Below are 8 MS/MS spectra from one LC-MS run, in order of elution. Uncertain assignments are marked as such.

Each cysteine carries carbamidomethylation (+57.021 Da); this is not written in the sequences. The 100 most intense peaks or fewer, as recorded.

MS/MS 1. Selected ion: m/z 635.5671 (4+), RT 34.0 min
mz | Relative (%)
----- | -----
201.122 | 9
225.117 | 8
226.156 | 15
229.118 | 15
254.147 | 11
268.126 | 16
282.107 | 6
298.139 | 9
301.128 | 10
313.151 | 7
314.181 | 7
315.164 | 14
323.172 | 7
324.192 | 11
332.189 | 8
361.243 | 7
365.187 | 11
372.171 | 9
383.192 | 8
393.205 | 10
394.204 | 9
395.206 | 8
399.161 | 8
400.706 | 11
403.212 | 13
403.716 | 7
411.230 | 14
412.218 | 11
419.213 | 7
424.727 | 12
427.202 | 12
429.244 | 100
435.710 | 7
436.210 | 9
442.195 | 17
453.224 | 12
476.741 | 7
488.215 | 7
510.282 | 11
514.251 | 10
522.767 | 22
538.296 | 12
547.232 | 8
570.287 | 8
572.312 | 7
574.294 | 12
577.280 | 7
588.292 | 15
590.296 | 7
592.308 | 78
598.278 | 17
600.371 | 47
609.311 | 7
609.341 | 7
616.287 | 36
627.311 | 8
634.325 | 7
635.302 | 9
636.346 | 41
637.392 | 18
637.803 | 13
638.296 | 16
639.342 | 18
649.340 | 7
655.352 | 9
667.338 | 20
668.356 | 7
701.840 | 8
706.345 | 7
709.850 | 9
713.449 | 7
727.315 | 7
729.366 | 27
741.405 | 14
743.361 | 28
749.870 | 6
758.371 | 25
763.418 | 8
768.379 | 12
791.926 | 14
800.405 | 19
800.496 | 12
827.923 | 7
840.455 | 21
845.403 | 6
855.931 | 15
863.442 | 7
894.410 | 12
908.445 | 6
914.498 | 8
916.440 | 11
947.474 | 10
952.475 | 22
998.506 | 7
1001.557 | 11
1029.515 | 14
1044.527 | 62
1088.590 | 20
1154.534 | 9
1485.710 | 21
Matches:
  EVISDPSTPKPNTEPFAHYPQGK (0.99)
Elemental formula: C114H171N29O37 | Backbone bonds with an ion: 12 of 22 | Species: Arabidopsis thaliana
Peak identities:
332.19	y3
429.24	y4
592.31	y5
729.37	y6
365.19	y6++
800.41	y7
400.71	y7++
947.47	y8
1044.53	y9
522.77	y9++
637.80	y11++
1485.71	y13
743.36	y13++
855.93	y15++
998.51	y18++
229.12	b2
314.18	y3-H2O
315.16	y3-NH3
412.22	y4-NH3
514.25	y9-NH3++
324.19	b3-H2O
908.45	b9-H2O
201.12	a2
313.15	internal PNT
383.19	internal PSTP
442.20	internal PNTE
453.22	internal PFAH
538.30	internal PKPNT
616.29	internal PFAHY
667.34	internal PKPNTE

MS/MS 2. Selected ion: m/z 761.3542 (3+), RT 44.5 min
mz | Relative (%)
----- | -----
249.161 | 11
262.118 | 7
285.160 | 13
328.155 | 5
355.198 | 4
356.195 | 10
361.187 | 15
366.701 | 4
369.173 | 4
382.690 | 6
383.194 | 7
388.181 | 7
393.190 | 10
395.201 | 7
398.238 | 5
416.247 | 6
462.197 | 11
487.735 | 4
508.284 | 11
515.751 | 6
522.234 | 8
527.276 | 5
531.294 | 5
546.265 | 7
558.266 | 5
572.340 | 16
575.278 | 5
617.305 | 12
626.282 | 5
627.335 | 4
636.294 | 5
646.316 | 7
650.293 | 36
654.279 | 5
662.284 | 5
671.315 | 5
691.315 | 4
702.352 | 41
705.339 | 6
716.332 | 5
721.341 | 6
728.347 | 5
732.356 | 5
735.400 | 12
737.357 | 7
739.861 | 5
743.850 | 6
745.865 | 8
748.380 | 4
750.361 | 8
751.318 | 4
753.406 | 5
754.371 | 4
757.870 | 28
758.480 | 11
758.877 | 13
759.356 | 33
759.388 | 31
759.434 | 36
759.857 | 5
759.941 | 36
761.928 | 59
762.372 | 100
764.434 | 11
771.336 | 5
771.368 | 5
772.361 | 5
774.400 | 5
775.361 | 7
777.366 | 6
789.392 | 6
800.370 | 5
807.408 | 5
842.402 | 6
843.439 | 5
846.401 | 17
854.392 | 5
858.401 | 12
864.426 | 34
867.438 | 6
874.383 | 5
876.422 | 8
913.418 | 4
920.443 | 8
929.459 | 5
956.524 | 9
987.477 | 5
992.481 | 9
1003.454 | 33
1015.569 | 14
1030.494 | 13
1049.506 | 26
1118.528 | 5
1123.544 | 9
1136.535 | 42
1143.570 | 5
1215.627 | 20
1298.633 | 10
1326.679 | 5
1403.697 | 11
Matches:
  LYMEARPM(ox)EEGLAEAIDDGR (0.80)
  LYM(ox)EARPMEEGLAEAIDDGR (0.10)
Species: Arabidopsis thaliana
Peak identities (first sequence):
462.20	y4
575.28	y5
646.32	y6
775.36	y7
388.18	y7++
846.40	y8
1003.45	y18++
382.69	b6++
662.28	b11++
854.39	b15++
751.32	y14-NH3++
249.16	a2
Probably mixed in: NFVGQAATSPGISGQTIQESMR [z=3] - b2 262.12, b3 361.19, y3 393.19, y4 522.23, b5 546.27, b6 617.31, y5 650.29, b8 789.39, y7 864.43, b9 876.42, y8 992.48, b11 1030.49, y9 1049.51, y10 1136.54, y13 1403.70

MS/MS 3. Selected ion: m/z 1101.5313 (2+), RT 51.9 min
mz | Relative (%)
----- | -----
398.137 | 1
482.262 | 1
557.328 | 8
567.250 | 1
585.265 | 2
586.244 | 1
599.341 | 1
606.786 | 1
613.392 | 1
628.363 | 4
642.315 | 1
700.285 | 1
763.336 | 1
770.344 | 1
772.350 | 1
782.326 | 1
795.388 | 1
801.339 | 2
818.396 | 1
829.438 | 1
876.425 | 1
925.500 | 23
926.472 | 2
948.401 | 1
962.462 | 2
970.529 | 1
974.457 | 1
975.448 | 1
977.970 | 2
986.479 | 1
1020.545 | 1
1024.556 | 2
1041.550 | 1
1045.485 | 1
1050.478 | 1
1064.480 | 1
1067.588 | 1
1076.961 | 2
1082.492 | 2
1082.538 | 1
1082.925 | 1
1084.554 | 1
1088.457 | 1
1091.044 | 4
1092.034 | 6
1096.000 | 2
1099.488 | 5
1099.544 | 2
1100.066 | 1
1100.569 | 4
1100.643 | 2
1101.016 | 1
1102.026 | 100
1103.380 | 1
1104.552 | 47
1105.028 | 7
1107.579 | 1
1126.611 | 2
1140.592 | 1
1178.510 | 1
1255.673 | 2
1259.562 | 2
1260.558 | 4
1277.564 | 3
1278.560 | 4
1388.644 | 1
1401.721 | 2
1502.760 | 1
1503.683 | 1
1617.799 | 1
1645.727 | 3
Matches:
  NGGGEGLDTFETVPEAAPAELK (0.90)
Elemental formula: C95H148N24O36 | Backbone bonds with an ion: 9 of 21
Peak identities:
557.33	y5
628.36	y6
925.50	y9
1024.56	y10
1401.72	y13
1502.76	y14
1617.80	y15
585.27	b7
700.29	b8
801.34	b9
948.40	b10
1178.51	b12
1277.56	b13
1503.68	b15
1645.73	b17
398.14	b5-NH3
567.25	b7-H2O
1259.56	b13-H2O
1260.56	b13-NH3

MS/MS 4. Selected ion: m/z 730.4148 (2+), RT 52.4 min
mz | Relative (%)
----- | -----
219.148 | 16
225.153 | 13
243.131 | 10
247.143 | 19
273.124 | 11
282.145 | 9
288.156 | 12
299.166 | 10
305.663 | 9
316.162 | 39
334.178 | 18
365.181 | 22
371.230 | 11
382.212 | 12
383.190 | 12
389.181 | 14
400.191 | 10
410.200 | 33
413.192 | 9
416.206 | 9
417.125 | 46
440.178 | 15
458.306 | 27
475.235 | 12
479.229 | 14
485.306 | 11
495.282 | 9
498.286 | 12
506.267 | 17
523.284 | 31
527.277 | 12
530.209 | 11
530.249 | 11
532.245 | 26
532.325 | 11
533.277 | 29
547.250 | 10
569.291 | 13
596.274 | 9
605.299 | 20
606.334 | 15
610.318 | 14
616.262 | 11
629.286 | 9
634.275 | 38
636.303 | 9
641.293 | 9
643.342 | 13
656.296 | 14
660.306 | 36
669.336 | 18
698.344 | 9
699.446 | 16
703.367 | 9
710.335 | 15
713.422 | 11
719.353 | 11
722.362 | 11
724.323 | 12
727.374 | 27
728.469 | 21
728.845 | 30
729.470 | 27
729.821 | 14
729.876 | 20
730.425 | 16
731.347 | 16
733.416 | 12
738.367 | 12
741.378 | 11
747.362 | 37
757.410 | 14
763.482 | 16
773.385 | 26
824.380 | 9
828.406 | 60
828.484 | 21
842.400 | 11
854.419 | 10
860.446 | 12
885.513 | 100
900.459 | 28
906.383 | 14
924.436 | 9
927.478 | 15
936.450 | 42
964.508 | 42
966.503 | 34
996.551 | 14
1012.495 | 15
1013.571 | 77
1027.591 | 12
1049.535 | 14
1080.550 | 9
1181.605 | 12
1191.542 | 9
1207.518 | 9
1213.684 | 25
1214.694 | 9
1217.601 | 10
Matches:
  VFSLQGEQLGIIR (0.99)
Elemental formula: C66H110N18O19 | Backbone bonds with an ion: 7 of 12
Peak identities:
458.31	y4
699.45	y6
828.48	y7
885.51	y8
1013.57	y9
1213.68	y11
247.14	b2
334.18	b3
996.55	y9-NH3
498.29	y9-H2O++
316.16	b3-H2O
219.15	a2
1214.69	y11 M+1

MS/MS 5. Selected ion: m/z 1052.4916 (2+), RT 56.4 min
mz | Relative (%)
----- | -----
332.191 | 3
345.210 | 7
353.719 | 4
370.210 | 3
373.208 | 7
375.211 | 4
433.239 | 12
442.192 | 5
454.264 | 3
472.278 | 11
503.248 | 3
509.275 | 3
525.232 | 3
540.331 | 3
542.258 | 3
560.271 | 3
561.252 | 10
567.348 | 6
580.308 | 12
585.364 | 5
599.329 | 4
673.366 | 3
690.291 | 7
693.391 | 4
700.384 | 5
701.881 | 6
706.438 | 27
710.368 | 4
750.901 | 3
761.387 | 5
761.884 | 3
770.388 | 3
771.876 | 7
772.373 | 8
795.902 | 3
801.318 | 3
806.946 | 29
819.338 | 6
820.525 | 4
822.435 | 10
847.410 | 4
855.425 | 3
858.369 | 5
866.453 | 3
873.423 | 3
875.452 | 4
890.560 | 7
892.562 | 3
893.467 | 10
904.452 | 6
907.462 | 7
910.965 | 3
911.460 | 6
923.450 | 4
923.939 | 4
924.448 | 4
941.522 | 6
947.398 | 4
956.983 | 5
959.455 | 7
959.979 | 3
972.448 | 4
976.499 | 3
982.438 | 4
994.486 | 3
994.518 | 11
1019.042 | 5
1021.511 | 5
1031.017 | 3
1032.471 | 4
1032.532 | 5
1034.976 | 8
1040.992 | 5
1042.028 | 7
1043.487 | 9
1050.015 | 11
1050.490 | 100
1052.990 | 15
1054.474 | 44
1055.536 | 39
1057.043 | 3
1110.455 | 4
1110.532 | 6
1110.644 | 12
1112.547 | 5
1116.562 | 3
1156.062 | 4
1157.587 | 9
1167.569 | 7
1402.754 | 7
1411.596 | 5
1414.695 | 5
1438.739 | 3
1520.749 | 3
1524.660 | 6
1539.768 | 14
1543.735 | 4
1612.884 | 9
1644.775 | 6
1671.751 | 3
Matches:
  DAATTTEEQYTAELFTANK (0.99)
Elemental formula: C90H138N22O36 | Backbone bonds with an ion: 15 of 18
Peak identities:
332.19	y3
433.24	y4
580.31	y5
693.39	y6
822.44	y7
893.47	y8
994.52	y9
1157.59	y10
1414.70	y12
1543.74	y13
1644.78	y14
873.42	y15++
923.94	y16++
959.46	y17++
561.25	b6
690.29	b7
819.34	b8
947.40	b9
1110.46	b10
1411.60	b13
1524.66	b14
1671.75	b15
875.45	y8-H2O
976.50	y9-H2O
442.19	b5-H2O
801.32	b8-H2O
1043.49	precursor-H2O++
924.45	y16++ M+1

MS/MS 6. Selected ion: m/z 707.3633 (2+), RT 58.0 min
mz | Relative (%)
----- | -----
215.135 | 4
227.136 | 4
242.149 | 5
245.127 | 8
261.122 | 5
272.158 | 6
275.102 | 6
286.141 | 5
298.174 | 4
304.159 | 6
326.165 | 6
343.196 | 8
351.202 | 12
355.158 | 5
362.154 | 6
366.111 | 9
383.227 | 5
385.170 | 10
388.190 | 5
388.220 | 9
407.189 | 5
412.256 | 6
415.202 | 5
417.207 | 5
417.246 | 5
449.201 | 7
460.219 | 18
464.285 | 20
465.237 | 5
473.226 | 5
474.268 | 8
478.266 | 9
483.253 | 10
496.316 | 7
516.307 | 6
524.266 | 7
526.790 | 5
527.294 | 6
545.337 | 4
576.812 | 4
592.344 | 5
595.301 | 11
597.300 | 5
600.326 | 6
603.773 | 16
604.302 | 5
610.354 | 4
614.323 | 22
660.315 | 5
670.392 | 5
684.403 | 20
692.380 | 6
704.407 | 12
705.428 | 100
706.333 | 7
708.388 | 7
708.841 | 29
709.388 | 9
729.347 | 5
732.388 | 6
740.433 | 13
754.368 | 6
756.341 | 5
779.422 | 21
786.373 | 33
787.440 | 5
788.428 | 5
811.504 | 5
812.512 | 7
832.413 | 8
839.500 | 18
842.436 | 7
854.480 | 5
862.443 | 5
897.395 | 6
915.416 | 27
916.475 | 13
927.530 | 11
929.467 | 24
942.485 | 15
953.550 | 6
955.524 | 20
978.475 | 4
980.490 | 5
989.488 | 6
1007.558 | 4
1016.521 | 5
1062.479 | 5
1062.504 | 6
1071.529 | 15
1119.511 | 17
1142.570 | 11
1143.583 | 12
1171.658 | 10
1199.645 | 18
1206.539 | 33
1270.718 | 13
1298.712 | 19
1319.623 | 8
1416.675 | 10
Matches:
  TAVAEYAIAMAFR (0.90)
Elemental formula: C64H100N16O18S | Backbone bonds with an ion: 6 of 12
Peak identities:
524.27	y4
595.30	y5
779.42	y7
942.49	y8
1071.53	y9
1142.57	y10
272.16	b3
343.20	b4
1143.58	y10 M+1

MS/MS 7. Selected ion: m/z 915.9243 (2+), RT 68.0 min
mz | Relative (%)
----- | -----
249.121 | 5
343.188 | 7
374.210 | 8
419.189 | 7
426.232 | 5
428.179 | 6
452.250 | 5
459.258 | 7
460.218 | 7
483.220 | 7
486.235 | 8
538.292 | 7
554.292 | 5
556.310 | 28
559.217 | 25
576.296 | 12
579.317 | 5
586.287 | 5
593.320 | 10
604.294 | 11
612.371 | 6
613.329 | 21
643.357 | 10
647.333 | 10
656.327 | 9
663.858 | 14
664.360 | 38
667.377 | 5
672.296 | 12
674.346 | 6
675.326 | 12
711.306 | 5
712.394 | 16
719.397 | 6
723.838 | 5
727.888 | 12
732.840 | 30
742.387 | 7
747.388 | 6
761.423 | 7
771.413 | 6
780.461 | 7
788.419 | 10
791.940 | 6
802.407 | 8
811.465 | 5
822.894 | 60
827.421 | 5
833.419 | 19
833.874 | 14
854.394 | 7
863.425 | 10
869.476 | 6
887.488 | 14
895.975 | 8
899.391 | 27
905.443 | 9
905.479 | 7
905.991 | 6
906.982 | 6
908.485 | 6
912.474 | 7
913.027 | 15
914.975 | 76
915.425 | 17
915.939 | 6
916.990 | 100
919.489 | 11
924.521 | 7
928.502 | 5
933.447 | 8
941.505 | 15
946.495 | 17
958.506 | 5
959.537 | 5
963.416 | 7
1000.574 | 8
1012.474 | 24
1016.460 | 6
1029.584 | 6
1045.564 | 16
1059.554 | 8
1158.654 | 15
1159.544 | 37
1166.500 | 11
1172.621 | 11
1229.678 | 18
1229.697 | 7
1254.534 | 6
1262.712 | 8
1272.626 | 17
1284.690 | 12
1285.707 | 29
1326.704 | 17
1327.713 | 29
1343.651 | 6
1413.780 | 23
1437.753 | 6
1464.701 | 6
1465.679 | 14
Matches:
  GEPSGMLFLSYMVEDR (0.99)
Elemental formula: C80H123N19O26S2 | Backbone bonds with an ion: 7 of 15
Peak identities:
419.19	y3
899.39	y7
1012.47	y8
1159.54	y9
1272.63	y10
822.89	y14++
428.18	b5
559.22	b6
672.30	b7

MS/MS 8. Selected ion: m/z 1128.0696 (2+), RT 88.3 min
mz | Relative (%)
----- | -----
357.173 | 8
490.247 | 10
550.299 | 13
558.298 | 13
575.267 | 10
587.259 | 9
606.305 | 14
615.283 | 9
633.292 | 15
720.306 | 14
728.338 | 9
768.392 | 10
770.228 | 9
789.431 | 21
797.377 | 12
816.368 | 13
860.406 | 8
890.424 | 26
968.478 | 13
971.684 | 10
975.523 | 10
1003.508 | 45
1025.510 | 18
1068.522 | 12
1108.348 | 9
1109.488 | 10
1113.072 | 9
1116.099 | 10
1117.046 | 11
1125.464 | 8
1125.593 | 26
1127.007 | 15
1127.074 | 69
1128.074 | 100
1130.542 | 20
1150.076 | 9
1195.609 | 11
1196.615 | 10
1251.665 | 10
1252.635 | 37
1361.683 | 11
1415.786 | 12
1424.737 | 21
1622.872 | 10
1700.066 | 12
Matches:
  EFNLESLGIGGLGAEFADIFR (0.90)
Elemental formula: C103H155N25O32 | Backbone bonds with an ion: 9 of 20
Peak identities:
550.30	y4
768.39	y6
968.48	y8
1025.51	y9
1195.61	y11
1252.64	y12
1622.87	y16
633.29	b5
720.31	b6
890.42	b8
1003.51	b9
615.28	b5-H2O
816.37	b7-NH3
1128.07	precursor++
1196.62	y11 M+1

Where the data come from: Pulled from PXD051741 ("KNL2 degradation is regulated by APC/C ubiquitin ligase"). The analysed material came from Arabidopsis thaliana. Recorded for this sample: extract: IgG bead affinity purification, in-gel tryptic digest. Protein digestion was performed with trypsin. The instrument was maXis.